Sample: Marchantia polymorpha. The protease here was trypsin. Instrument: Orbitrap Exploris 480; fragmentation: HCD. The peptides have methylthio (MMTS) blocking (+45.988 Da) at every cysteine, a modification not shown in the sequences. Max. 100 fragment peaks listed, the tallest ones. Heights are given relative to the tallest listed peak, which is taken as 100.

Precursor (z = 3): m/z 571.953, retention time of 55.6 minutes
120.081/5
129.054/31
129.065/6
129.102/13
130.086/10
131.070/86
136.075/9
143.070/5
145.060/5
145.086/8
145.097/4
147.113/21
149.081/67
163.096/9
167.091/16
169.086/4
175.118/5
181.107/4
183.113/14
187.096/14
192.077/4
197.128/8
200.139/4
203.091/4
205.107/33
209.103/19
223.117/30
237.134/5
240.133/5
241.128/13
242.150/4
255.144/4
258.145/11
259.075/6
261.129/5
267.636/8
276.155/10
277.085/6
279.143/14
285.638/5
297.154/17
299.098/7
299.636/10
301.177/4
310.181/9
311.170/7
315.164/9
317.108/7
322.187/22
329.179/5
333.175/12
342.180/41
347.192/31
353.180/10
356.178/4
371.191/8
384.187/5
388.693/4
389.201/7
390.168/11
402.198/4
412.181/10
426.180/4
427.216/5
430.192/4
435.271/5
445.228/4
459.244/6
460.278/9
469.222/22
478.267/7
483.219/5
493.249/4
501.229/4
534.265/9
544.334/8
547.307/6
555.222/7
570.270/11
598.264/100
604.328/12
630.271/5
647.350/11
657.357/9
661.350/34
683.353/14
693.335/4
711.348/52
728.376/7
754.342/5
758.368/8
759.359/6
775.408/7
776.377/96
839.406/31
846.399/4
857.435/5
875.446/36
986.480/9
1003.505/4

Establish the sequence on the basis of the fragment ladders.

Charge 3+ and m/z 571.953 put the neutral mass of the precursor at 1712.837 Da.

The y ions, taken from the C-terminus, build up from water plus a proton (19.018):
y1 147.113: +128.095 = K
y2 276.155: +129.042 = E
y3 347.192: +71.037 = A
y4 460.278: +113.086 = L/I
y5 547.307: +87.029 = S
y6 604.328: +57.021 = G
y7 661.350: +57.022 = G
y8 776.377: +115.027 = perhaps D
y9 875.446: +99.069 = V
y10 1003.505: +128.059 = Q
From the final y ion to the full peptide (MH+): 710.34 = a gap (residues unknown)

Stepping through the b ions from the N-terminus, beginning from a proton (1.007):
b2 209.103: +208.096 = a gap that fits A + H (order open)
b3 322.187: +113.084 = L/I
b4 469.222: +147.035 = M(+15.99)
b5 598.264: +129.042 = E
b6 711.348: +113.084 = L/I
b7 839.406: +128.058 = Q

So far the sequence reads [208.096 Da]LM(+15.99)ELQV[115.027 Da]GGSLAEK, with masses in place of the unread parts. Mass does not tell L from I, so L stands for either.

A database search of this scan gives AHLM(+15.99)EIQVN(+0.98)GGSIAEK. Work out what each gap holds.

208.096 Da is AH, whose residues add up to 208.096.
115.027 Da is N(+0.98), whose residues add up to 115.027.
Total: 1712.840 Da calculated, 1712.837 Da from the precursor.

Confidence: 99%
Peak assignments: 129.102 [y1-H2O], 130.086 [y1-NH3], 145.060 [internal GS], 147.113 [y1], 181.107 [a2], 209.103 [b2], 242.150 [internal IQ], 258.145 [y2-H2O], 259.075 [internal M(+15.99)E-H2O], 261.129 [internal LM(+15.99)], 276.155 [y2], 277.085 [internal M(+15.99)E], 299.636 [b5++], 315.164 [internal GGSI], 317.108 [internal N(+0.98)GGS], 322.187 [b3], 329.179 [y3-H2O], 347.192 [y3], 353.180 [internal EIQ-H2O], 356.178 [b6++], 371.191 [internal EIQ], 388.693 [y8++], 390.168 [internal LM(+15.99)E], 460.278 [y4], 469.222 [b4], 493.249 [y10-H2O++], 534.265 [b5-CH4SO], 547.307 [y5], 570.270 [a5], 598.264 [b5], 604.328 [y6], 647.350 [b6-CH4SO], 661.350 [y7], 683.353 [a6], 693.335 [b6-H2O], 711.348 [b6], 758.368 [y8-H2O], 775.408 [b7-CH4SO], 776.377 [y8], 839.406 [b7], 857.435 [y9-H2O], 875.446 [y9], 986.480 [y10-NH3], 1003.505 [y10]